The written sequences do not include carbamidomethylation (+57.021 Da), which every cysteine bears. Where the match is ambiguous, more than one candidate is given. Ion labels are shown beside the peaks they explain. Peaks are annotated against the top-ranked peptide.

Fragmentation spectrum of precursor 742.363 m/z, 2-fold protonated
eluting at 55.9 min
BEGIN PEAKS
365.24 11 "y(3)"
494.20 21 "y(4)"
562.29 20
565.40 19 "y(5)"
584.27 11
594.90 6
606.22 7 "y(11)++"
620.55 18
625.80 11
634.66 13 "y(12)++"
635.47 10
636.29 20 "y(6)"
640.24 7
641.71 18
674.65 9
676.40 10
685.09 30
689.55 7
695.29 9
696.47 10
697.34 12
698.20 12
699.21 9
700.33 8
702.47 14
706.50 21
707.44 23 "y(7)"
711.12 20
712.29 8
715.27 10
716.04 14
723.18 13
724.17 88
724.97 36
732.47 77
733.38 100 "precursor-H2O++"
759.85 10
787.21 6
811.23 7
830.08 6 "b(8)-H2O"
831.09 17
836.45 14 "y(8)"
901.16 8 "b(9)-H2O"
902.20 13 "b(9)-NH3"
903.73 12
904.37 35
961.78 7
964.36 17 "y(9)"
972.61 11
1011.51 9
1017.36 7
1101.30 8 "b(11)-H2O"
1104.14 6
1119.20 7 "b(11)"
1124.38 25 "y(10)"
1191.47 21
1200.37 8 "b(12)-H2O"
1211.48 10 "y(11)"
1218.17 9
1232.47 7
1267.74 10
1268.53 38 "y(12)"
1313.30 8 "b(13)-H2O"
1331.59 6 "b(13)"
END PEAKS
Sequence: NTGSCQEAAAEVLK(+6) (near certain, 99%)
Calculated monoisotopic mass: 1482.7080 Da
Intensity explained: 36%
Bond coverage: 11 of 13
Protein match: Serine palmitoyltransferase 2 (Sptlc2, P97363)
Observed mass: 1482.711 Da

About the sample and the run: Species sampled: Mus musculus. Sample conditions: strain: TtT/GF; material: cultured cells; silac mix: vehicle (light) and TGFβ (heavy); fraction: fraction 4. Peptides were produced with trypsin as the protease. Data acquired on LTQ Orbitrap. Fragments were measured at unit resolution, so match them within 0.5 m/z.